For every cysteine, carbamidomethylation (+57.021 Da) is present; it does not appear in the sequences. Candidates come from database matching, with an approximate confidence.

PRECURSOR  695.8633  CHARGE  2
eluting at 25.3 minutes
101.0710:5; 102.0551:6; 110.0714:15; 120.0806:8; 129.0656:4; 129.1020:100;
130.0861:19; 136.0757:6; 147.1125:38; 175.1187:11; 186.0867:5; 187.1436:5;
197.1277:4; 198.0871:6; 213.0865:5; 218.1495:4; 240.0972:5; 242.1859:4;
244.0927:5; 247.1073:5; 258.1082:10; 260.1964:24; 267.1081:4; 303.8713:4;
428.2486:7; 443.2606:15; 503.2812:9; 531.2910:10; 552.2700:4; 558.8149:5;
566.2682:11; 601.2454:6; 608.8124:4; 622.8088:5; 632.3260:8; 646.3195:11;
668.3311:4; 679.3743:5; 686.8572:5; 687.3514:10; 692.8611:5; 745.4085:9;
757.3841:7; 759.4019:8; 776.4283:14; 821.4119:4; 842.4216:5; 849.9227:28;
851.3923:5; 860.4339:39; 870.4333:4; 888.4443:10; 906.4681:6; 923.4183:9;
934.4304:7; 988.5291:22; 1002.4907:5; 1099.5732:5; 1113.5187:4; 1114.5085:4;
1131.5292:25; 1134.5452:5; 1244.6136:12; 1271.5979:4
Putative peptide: [Gln->pyro-Glu]-QYKKDLENEIK
P(correct): 0.99
Modified residues: cyclisation to pyroglutamate on the N-terminus
Calculated monoisotopic mass: 1389.7140 Da
Explained intensity: 65%
Cleavages seen: 9 of 10
Protein: Nebulette (NEBL, O76041)
Stretches of unproven order: Q1-Y2
Fragment ions: 101.0710 = immonium Q, 102.0551 = immonium E, 129.1020 = y1-H2O, 130.0861 = y1-NH3, 136.0757 = immonium Y, 147.1125 = y1, 242.1859 = y2-H2O, 244.0927 = int(EN), 247.1073 = a2, 260.1964 = y2, 503.2812 = y4, 531.2910 = b4, 558.8149 = y9++, 566.2682 = b9++, 622.8088 = b10++, 632.3260 = y5, 646.3195 = b5, 686.8572 = p-H2O++, 687.3514 = p-NH3++, 745.4085 = y6, 759.4019 = b6, 842.4216 = y7-H2O, 860.4339 = y7, 870.4333 = b7-H2O, 888.4443 = b7, 988.5291 = y8, 1002.4907 = b8, 1113.5187 = b9-H2O, 1114.5085 = b9-NH3, 1131.5292 = b9, 1244.6136 = b10

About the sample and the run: Organism(s): Homo sapiens. The protease used was trypsin. Which instrument and fragmentation? Q Exactive and HCD.